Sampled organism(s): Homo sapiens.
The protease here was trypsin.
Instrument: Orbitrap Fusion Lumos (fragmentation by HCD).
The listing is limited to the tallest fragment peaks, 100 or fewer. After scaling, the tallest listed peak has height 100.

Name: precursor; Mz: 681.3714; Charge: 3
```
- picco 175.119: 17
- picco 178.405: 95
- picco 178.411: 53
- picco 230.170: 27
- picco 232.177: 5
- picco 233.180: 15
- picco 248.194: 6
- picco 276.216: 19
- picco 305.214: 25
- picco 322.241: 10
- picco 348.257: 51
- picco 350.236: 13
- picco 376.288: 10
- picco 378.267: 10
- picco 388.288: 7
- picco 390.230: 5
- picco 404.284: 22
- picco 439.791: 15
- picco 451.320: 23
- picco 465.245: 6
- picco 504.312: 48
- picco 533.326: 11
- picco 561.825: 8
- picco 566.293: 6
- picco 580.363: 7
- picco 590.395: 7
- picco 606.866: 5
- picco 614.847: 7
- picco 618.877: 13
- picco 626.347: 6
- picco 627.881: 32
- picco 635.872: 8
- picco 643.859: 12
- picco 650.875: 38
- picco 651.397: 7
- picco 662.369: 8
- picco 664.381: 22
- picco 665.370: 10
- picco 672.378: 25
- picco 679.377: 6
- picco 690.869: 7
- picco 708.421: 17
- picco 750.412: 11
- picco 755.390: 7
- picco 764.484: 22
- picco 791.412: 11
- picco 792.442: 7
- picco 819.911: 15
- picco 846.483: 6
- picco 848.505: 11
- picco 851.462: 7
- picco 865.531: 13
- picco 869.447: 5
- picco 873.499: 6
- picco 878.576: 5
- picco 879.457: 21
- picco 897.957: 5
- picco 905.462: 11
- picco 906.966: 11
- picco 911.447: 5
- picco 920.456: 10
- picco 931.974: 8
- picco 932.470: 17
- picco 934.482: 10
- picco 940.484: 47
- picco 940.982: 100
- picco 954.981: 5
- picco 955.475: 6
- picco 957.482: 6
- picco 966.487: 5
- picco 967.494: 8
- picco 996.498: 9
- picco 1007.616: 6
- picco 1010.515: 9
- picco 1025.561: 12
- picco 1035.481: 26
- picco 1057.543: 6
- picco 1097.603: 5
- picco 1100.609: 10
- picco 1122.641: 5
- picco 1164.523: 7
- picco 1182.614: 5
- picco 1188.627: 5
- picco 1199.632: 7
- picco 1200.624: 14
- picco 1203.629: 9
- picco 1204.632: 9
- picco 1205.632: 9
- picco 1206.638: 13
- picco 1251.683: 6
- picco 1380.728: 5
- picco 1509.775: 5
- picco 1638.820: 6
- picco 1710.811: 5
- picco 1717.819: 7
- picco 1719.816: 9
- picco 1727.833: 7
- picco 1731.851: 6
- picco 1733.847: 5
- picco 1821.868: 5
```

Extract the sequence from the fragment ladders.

Precursor m/z = 681.3714, charge = 3+, neutral mass = 2041.092 Da.

y series, read from the C-terminus, starting from water plus a proton (19.018):
y1 175.119: +156.101 = R
y 878.576: +703.457 = a gap, left open
y 1007.616: +129.040 = E
y 1122.641: +115.025 = D
y 1251.683: +129.042 = E
y 1380.728: +129.045 = E
y 1509.775: +129.047 = E
y 1638.820: +129.045 = E
Mass difference, last y ion to MH+: 403.28 = V with the terminal +304.21

b ions, from the N-terminus, starting at a proton (1.007):
b1 404.284: +403.277 = V with the terminal +304.21
b2 533.326: +129.042 = E
b3 662.369: +129.043 = E
b4 791.412: +129.043 = E
b5 920.456: +129.044 = E
b6 1035.481: +115.025 = D
b7 1164.523: +129.042 = E

That gives (tmtpro)-VEEEEDE<gap 703.457>R; these steps do not settle the rest.

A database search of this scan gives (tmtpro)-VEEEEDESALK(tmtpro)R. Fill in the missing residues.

703.457 Da is SALK(tmtpro), whose residues add up to 703.455.
Peptide mass: 2041.082 Da (calculated).

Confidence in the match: confident, 99%
Matched peaks:
  175.119 y1
  305.214 intact tag
  376.288 a1
  404.284 b1
  439.791 y5^2
  504.312 y6^2
  533.326 b2
  561.825 y7^2
  590.395 y2-NH3
  626.347 y8^2
  662.369 b3
  690.869 y9^2
  755.390 y10^2
  791.412 b4
  819.911 y11^2
  878.576 y5
  920.456 b5
  1007.616 y6
  1035.481 b6
  1122.641 y7
  1164.523 b7
  1251.683 y8
  1380.728 y9
  1509.775 y10
  1638.820 y11